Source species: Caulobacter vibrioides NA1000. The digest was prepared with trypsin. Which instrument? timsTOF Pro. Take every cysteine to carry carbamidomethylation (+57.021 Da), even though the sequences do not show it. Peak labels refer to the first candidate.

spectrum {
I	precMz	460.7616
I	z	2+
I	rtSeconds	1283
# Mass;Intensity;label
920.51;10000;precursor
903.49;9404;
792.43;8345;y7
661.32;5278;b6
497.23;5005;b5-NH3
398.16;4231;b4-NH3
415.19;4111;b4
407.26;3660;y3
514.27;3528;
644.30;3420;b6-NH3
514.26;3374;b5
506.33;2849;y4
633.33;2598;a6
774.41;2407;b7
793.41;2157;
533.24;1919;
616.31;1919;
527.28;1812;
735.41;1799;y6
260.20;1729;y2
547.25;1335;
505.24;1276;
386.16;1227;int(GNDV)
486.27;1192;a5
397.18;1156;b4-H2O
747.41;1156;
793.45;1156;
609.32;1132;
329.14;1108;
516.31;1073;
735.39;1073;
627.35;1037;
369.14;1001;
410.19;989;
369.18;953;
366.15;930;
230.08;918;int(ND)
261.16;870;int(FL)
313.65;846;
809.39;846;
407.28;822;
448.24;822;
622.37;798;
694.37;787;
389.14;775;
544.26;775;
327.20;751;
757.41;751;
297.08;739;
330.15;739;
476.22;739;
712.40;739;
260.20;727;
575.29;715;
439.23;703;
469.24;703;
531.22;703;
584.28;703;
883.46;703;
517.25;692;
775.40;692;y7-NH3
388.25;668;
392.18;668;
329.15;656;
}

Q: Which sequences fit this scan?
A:
1. KGNDVFLK, 0.99

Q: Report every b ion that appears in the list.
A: b4, b5, b6 and b7.

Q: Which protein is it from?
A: Aconitate hydratase (acnA, A0A0H3CE29), residues 579 to 586.

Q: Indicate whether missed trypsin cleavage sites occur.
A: Missed cleavages: 1; C-terminal to K1.